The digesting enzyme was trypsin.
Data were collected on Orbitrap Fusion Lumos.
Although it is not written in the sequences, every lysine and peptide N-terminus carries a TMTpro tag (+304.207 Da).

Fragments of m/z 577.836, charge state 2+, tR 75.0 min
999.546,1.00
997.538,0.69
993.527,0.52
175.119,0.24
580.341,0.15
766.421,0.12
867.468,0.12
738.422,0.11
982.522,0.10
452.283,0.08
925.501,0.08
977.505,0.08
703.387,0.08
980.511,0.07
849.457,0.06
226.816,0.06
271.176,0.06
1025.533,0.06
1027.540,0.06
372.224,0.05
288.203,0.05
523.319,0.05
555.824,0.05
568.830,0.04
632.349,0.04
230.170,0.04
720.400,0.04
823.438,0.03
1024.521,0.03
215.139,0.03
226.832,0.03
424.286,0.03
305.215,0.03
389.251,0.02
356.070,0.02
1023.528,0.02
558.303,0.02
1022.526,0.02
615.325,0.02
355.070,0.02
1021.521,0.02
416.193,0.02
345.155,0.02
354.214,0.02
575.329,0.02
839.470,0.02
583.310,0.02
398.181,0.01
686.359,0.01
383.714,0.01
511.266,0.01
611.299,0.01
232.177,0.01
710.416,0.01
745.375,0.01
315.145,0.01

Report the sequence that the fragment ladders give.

The uncharged mass of the precursor at m/z 577.836 (2+) is 1153.657 Da.

The y series is read from the C-terminus and starts from water plus a proton (19.018):
y1 175.119: +156.101 = R
y2 288.203: +113.084 = L/I
y3 389.251: +101.048 = T
y4 575.329: +186.078 = W
y5 632.349: +57.020 = G
y6 703.387: +71.038 = A
Difference between MH+ and the last y ion: 451.28 = F with the terminal +304.21

Here is the b series, read from the N-terminus and starting from a proton (1.007):
b1 452.283: +451.276 = F with the terminal +304.21
b2 523.319: +71.036 = A
b3 580.341: +57.022 = G
b4 766.421: +186.080 = W
b5 867.468: +101.047 = T
From the last b ion up to MH+ less water: 269.19 = a gap that fits L/I + R (order open)

The peptide comes out as FAGWTLR, calculated mass 1153.657 Da. These steps cannot tell L from I.

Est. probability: 99%
Fragment matches: {"175.119": "y1+", "580.341": "b3+", "766.421": "b4+", "867.468": "b5+", "738.422": "a4+", "452.283": "b1+", "703.387": "y6+", "849.457": "b5-H2O+", "271.176": "y2-NH3+", "372.224": "y3-NH3+", "288.203": "y2+", "523.319": "b2+", "568.830": "prec-H2O++", "632.349": "y5+", "424.286": "a1+", "305.215": "cleaved tag", "389.251": "y3+", "558.303": "y4-NH3+", "615.325": "y5-NH3+", "416.193": "internal AGWT", "345.155": "internal GWT", "575.329": "y4+", "839.470": "a5+", "686.359": "y6-NH3+", "315.145": "internal AGW"}